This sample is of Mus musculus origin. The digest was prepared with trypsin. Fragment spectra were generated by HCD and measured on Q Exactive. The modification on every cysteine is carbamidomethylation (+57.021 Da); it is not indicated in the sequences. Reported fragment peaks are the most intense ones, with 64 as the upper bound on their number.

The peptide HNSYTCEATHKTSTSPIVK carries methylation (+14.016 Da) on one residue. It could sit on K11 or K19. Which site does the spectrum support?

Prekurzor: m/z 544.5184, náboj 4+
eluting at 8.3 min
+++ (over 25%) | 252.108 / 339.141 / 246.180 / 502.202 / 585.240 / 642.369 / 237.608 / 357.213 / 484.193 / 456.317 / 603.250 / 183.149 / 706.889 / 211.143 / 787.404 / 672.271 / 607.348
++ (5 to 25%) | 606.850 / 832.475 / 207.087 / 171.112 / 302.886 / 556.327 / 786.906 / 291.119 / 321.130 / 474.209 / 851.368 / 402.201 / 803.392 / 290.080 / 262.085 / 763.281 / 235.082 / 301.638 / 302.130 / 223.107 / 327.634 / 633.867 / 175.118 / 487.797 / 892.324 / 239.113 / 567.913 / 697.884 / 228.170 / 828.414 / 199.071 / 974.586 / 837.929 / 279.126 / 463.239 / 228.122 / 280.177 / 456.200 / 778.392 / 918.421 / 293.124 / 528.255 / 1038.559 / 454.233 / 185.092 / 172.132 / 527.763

It is on K11, making the peptide HNSYTCEATHK(me)TSTSPIVK. Putting the modification on K11 matches y(2) at 246.180, y(4) at 456.317 and y(8) at 832.475; putting it on K19 does not.

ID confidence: probable, 90%
Matched peaks:
* 183.149 = PI-CO internal
* 185.092 = SP internal
* 211.143 = PI internal
* 228.170 = y(2)-H2O
* 235.082 = b(2)-NH3
* 239.113 = TH internal
* 246.180 = y(2)
* 252.108 = b(2)
* 262.085 = TC internal
* 280.177 = HK(me) internal
* 290.080 = CE internal
* 293.124 = b(5)-H2O(2+)
* 302.130 = b(5)(2+)
* 321.130 = b(3)-H2O
* 339.141 = b(3)
* 357.213 = y(7)-H2O(2+)
* 456.317 = y(4)
* 474.209 = a(4)
* 484.193 = b(4)-H2O
* 487.797 = y(9)(2+)
* 502.202 = b(4)
* 556.327 = y(10)(2+)
* 585.240 = b(5)-H2O
* 603.250 = b(5)
* 606.850 = y(11)(2+)
* 607.348 = y(11)(2+) isotope
* 642.369 = y(12)(2+)
* 697.884 = y(13)-H2O(2+)
* 706.889 = y(13)(2+)
* 763.281 = b(6)
* 778.392 = y(14)-NH3(2+)
* 786.906 = y(14)(2+)
* 787.404 = y(14)(2+) isotope
* 832.475 = y(8)
* 851.368 = b(15)-H2O(2+)
* 892.324 = b(7)
* 974.586 = y(9)